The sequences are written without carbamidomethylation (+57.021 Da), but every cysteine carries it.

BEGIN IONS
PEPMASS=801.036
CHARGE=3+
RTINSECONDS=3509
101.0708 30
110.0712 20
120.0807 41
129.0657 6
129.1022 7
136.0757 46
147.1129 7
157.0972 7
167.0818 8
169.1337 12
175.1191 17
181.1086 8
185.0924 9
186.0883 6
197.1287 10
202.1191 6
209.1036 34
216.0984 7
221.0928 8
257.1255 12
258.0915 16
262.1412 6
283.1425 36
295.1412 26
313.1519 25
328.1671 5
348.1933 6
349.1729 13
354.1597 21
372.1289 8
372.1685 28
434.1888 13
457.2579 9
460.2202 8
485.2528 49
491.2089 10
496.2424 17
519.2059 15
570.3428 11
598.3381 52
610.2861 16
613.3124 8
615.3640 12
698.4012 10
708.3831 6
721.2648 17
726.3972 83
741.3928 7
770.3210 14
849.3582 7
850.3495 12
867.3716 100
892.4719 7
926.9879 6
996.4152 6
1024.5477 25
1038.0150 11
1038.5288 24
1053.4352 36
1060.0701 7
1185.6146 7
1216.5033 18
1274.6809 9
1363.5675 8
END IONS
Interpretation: HAYLLQPSQFYGEPCNFSDK, probability 99%
Modifications: only the fixed ones; Species: Zalophus californianus; Measured neutral mass: 2400.086 Da; Order not fixed by the main ion series: H1-A2, P7-Q9
Assigned peaks: Q immonium (101.0708) | H immonium (110.0712) | F immonium (120.0807) | y1-H2O (129.1022) | Y immonium (136.0757) | y1 (147.1129) | internal PS-CO (157.0972) | internal PS-H2O (167.0818) | a2 (181.1086) | internal PS (185.0924) | b2 (209.1036) | internal SQ (216.0984) | internal YG (221.0928) | internal PC (258.0915) | y2 (262.1412) | internal QPS-H2O (295.1412) | internal QPS (313.1519) | internal AYL (348.1933) | y3 (349.1729) | b3-H2O (354.1597) | b3 (372.1685) | y7^2 (434.1888) | a4 (457.2579) | internal PSQF (460.2202) | b4 (485.2528) | y4 (496.2424) | internal PCNF (519.2059) | a5 (570.3428) | b5 (598.3381) | y5 (610.2861) | a6 (698.4012) | b6-H2O (708.3831) | internal PCNFSD (721.2648) | b6 (726.3972) | y6 (770.3210) | y7-H2O (849.3582) | y7-NH3 (850.3495) | y7 (867.3716) | b8-H2O (892.4719) | y8 (996.4152) | y9 (1053.4352) | b10 (1185.6146) | y10 (1216.5033) | y11 (1363.5675)

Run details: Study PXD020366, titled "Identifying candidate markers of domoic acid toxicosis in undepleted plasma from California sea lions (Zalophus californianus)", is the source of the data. This sample is of Zalophus californianus origin. Experimental condition: material: plasma, undepleted. Proteolysis: trypsin. MS/MS acquired on Orbitrap Fusion Lumos.